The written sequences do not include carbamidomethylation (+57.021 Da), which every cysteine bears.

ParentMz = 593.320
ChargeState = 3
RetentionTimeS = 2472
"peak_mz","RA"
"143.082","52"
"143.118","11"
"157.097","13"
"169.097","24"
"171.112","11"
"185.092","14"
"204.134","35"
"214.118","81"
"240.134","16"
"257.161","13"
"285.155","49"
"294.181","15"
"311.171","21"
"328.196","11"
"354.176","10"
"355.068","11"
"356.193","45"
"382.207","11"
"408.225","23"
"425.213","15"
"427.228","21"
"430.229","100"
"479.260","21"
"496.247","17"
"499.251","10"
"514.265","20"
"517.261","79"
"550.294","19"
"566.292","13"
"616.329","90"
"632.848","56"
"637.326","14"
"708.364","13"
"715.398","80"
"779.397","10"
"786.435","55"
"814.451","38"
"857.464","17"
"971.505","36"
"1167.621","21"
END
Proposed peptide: AAAAAASPPVNAAVVSPEGK
Confidence: 99%
Mods: none; Formula: C77H128N22O26; Calculated mass: 1776.9370 Da; Cleavages seen: 15 of 19; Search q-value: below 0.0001; Observed mass: 1776.938 Da; Order not shown by the fragments: P17-E18, G19-K20
Fragment assignments: {"143.08": "b2", "143.12": "internal AV-CO", "157.10": "internal SP-CO", "171.11": "internal AV", "185.09": "internal SP", "204.13": "y2", "214.12": "b3", "257.16": "a4", "285.16": "b4", "294.18": "internal PPV", "311.17": "internal PVN", "328.20": "a5", "356.19": "b5", "382.21": "internal PVNA", "408.23": "internal PPVN", "427.23": "b6", "430.23": "y4", "479.26": "internal PPVNA", "496.25": "b7-H2O", "499.25": "y5-H2O", "514.27": "b7", "517.26": "y5", "550.29": "internal PPVNAA", "616.33": "y6", "632.85": "y13²⁺", "708.36": "b9", "715.40": "y7", "786.44": "y8", "857.46": "y9", "971.51": "y10"}

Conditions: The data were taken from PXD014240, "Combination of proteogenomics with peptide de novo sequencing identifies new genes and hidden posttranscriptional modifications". Species sampled: Sordaria macrospora. Experimental condition: strain: R19027 (wild type); genotype: wild type; genome: PRJNA391581; material: mycelium; time: 7 days; medium: BMM liquid medium; method: trypsin digestion, pH 8. Enzyme: trypsin.